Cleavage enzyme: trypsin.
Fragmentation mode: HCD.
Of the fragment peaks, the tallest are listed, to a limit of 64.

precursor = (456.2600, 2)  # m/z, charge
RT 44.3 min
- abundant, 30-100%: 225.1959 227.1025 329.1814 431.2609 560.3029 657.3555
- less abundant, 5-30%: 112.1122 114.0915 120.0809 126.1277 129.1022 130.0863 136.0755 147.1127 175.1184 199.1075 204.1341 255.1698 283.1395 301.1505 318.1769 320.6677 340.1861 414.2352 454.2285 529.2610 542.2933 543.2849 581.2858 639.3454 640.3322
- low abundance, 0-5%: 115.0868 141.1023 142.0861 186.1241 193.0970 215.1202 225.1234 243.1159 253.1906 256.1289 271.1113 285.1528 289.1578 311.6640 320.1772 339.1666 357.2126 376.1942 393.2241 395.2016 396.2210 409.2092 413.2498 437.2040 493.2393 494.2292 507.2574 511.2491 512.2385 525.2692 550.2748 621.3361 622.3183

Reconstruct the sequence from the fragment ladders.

The neutral mass is 910.505 Da for the 2+ precursor at m/z 456.2600.

y series, read from the C-terminus, beginning at water plus a proton (19.018):
y1 147.1127: +128.0949 = K
y2 204.1341: +57.0214 = G
y3 318.1769: +114.0428 = N
y4 431.2609: +113.0840 = L/I
y5 560.3029: +129.0420 = E
y6 657.3555: +97.0526 = P
Remaining mass between the last y ion and MH+: 254.16 = unidentified residues

For the b series, read from the N-terminus and start from a proton (1.007):
b1 142.0861: +141.0788 = V with the terminal +42.01
b2 255.1698: +113.0837 = L/I

Peptide: [Acetyl]-VIPELNGK | calculated mass: 910.512 Da. These steps cannot tell L from I.

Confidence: good, 90%
Peak labels:
* 114.0915 = a1
* 129.1022 = y1-H2O
* 130.0863 = y1-NH3
* 142.0861 = b1
* 147.1127 = y1
* 186.1241 = y2-H2O
* 199.1075 = int PE-CO
* 204.1341 = y2
* 227.1025 = int PE
* 255.1698 = b2
* 285.1528 = int LNG
* 301.1505 = y3-NH3
* 318.1769 = y3
* 320.1772 = y6-H2O^2+
* 320.6677 = y6-NH3^2+
* 329.1814 = y6^2+
* 340.1861 = int IPE
* 413.2498 = y4-H2O
* 414.2352 = y4-NH3
* 431.2609 = y4
* 454.2285 = int PELN
* 511.2491 = int PELNG
* 542.2933 = y5-H2O
* 560.3029 = y5
* 639.3454 = y6-H2O
* 640.3322 = y6-NH3
* 657.3555 = y6